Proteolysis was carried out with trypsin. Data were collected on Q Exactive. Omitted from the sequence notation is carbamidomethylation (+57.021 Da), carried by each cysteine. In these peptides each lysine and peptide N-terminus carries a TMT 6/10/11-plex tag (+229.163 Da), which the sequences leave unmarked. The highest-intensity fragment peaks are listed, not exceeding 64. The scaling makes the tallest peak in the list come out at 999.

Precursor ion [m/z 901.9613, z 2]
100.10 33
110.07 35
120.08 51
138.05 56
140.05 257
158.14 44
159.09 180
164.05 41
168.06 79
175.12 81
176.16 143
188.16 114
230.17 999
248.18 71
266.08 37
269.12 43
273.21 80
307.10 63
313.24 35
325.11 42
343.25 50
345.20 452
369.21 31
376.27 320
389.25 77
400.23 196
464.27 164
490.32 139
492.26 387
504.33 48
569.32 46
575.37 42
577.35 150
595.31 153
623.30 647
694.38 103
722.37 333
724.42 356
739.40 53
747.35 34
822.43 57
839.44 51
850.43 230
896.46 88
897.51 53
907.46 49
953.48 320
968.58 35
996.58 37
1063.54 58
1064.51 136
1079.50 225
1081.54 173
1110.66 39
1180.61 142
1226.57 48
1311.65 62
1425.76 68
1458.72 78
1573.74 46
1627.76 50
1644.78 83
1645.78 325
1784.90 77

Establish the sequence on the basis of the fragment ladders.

Precursor at m/z 901.9613 and 2+, hence neutral mass 1801.908 Da.

The y series goes from the C-terminus, and its starting value is water plus a proton (19.018):
y1 376.27: +357.25 = K(+229.16)
y2 490.32: +114.05 = N
y3 577.35: +87.03 = S
y4 724.42: +147.07 = F
y5 839.44: +115.02 = D
y6 896.46: +57.02 = G
y7 953.48: +57.02 = G
y8 1081.54: +128.06 = Q
y9 1180.61: +99.07 = V
y10 1311.65: +131.04 = M
y11 1458.72: +147.07 = F
Remaining mass between the last y ion and MH+: 344.20 = D with the terminal +229.16

b fragments, read from the N-terminus, starting with one proton (1.007):
b1 345.20: +344.19 = D with the terminal +229.16
b2 492.26: +147.06 = F
b3 623.30: +131.04 = M
b4 722.37: +99.07 = V
b5 850.43: +128.06 = Q
b6 907.46: +57.03 = G
b8 1079.50: +172.04 = a gap that fits D + G (order open)
b9 1226.57: +147.07 = F
Delta mass, final b ion to full peptide (MH+ minus water): 558.33 = an unresolved gap

DFMVQGGDFSNK matches; calculated mass 1801.907 Da.

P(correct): 99%
Annotated peaks:
120.08,imm(F)
230.17,whole tag
345.20,b1
376.27,y1
464.27,a2
490.32,y2
492.26,b2
577.35,y3
595.31,a3
623.30,b3
694.38,a4
722.37,b4
724.42,y4
822.43,a5
839.44,y5
850.43,b5
896.46,y6
907.46,b6
953.48,y7
1063.54,y8-H2O
1064.51,y8-NH3
1079.50,b8
1081.54,y8
1180.61,y9
1226.57,b9
1311.65,y10
1458.72,y11